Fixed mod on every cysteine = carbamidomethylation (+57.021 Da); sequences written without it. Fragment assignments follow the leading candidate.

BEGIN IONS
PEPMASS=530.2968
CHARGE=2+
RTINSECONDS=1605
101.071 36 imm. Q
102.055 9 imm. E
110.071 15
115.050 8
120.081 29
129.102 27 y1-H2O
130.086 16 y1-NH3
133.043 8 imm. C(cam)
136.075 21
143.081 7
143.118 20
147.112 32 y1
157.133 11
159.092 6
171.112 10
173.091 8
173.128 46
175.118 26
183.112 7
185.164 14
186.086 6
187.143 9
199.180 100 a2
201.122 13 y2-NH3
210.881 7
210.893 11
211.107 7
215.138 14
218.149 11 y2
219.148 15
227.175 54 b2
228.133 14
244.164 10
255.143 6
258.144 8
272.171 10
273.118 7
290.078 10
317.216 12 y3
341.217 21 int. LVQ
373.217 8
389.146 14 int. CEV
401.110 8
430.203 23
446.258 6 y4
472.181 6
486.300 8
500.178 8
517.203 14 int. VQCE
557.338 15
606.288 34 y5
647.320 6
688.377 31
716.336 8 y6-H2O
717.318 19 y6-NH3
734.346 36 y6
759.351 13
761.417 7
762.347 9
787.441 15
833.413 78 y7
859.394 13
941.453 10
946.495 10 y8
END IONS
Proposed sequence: LLVQCEVAK (confidence 0.99)
Modified residues: only the fixed ones
Theoretical neutral mass: 1058.5794 Da
Precursor error: -0.3 ppm
Intensity explained: 51%
Cleavages seen: 8 of 8
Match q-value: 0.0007
Measured neutral mass: 1058.579 Da
Residues the ladder does not order: none

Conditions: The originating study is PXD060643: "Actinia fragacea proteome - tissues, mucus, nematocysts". The sample material stems from Actinia fragacea. The proteins were cleaved with trypsin. Acquisition was done on Q Exactive HF.